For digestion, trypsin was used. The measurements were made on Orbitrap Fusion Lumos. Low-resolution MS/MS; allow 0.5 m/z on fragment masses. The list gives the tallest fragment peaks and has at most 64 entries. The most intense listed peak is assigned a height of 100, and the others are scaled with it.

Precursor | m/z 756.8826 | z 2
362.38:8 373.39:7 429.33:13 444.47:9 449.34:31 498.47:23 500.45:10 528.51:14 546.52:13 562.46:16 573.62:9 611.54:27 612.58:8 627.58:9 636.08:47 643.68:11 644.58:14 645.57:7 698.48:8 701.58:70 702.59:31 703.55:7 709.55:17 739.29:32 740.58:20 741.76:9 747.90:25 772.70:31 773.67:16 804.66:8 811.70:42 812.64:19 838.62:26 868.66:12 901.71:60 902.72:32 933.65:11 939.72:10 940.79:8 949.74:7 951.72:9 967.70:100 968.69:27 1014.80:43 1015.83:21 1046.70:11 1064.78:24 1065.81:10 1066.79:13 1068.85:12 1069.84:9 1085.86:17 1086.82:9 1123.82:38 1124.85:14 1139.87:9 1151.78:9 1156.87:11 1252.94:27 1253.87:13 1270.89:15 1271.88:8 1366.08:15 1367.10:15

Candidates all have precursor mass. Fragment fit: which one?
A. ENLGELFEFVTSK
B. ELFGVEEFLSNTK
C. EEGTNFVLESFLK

ELFGVEEFLSNTK, labeled B.

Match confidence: confident, 99%
Fragment annotation: 373.39 b3-NH3, 429.33 b4-H2O, 449.34 y4, 528.51 b5-H2O, 546.52 b5, 562.46 y5, 636.08 y11++, 709.55 y6, 747.90 prec-H2O++, 804.66 b7, 838.62 y7, 933.65 b8-H2O, 949.74 y8-H2O, 951.72 b8, 967.70 y8, 968.69 y8 isotope, 1046.70 b9-H2O, 1064.78 b9, 1065.81 b9 isotope, 1066.79 y9, 1123.82 y10, 1124.85 y10 isotope, 1151.78 b10, 1270.89 y11, 1271.88 y11 isotope